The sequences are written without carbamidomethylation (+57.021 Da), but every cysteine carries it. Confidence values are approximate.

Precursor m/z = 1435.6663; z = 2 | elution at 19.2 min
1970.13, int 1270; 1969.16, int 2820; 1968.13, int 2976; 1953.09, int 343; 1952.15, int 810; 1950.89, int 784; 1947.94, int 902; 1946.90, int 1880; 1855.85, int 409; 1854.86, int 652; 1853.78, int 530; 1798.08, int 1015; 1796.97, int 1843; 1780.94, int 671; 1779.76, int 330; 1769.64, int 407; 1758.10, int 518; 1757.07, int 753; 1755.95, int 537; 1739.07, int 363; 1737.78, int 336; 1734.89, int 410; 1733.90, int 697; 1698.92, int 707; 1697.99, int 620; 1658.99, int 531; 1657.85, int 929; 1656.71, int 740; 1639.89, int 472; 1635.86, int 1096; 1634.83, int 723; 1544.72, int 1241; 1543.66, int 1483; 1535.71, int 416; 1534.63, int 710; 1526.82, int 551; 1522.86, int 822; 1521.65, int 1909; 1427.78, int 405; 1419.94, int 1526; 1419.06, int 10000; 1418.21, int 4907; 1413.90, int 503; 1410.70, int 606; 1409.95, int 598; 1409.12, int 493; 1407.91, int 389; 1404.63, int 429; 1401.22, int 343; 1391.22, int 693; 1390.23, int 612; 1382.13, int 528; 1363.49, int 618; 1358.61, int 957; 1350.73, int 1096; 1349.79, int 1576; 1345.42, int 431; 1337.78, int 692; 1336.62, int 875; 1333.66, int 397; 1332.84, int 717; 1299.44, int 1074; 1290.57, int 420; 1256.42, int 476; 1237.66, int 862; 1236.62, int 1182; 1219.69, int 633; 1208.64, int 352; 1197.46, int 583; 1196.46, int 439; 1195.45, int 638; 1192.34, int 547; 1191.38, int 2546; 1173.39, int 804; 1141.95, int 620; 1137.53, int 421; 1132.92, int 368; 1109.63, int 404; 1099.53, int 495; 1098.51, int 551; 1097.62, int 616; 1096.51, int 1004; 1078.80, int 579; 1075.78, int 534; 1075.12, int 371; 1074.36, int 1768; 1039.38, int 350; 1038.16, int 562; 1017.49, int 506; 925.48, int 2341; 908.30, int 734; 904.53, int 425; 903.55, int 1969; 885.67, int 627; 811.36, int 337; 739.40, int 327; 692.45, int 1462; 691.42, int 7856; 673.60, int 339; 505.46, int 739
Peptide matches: no peptide assigned
Observed mass: 2869.318 Da

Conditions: Sample: Homo sapiens. The sample: strain: HEK293T; material: Flag-immunopurified G6PD from cells; genotype: G6PD site-specific acetyl-lysine K386; extract: in-gel trypsin digest of G6PD band. The digesting enzyme was trypsin. The measurements used LTQ Orbitrap as the mass spectrometer and CID for fragmentation. Low-resolution MS/MS; allow 0.5 m/z on fragment masses.